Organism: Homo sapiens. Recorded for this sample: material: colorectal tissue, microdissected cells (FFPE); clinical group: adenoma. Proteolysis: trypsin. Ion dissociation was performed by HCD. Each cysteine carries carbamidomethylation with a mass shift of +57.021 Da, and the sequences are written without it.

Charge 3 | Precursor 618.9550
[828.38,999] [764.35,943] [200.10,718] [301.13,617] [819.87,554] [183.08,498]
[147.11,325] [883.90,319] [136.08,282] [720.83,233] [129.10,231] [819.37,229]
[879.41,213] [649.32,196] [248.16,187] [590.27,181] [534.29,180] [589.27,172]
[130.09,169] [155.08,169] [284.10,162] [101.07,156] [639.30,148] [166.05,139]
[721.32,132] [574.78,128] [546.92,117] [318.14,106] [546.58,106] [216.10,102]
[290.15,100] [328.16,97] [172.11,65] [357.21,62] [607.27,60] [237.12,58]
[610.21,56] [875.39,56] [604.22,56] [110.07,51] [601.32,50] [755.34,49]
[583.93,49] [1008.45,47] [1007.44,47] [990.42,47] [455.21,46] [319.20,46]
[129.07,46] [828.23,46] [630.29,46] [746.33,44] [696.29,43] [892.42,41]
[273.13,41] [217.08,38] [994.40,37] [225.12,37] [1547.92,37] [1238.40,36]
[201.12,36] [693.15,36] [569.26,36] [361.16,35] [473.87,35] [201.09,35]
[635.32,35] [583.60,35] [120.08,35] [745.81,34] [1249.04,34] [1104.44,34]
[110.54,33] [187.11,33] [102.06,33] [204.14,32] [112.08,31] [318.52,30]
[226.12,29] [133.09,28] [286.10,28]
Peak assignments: y1 147.11, y2 248.16, y3 319.20, y5 534.29, y6 649.32, y7 764.35, y10^2+ 574.78, y11^2+ 639.30, y12^2+ 720.83, y14^2+ 828.38, y15^2+ 892.42, b2 200.10, b3 328.16, y1-H2O 129.10, y1-NH3 130.09, y7-H2O 746.33, y11-H2O^2+ 630.29, y13-H2O^2+ 755.34, y14-H2O^2+ 819.37, y14-NH3^2+ 819.87, y15-NH3^2+ 883.90, b2-NH3 183.08, a2 172.11, QS internal 216.10, DT internal 217.08, immonium Q 101.07, immonium E 102.06, immonium Y 136.08
Candidate peptides:
1. AQQSYERLDN[+0.9840]DTNATK (99%)
PTMs: deamidation on N10 | Precursor error: +2.2 ppm | Share of listed intensity explained: 64% | Protein match: Formin-binding protein 1-like (FNBP1L, Q5T0N5) | Position in protein: 150-165 | Species: Homo sapiens | Residues the ladder does not order: R7-D9, T12-N13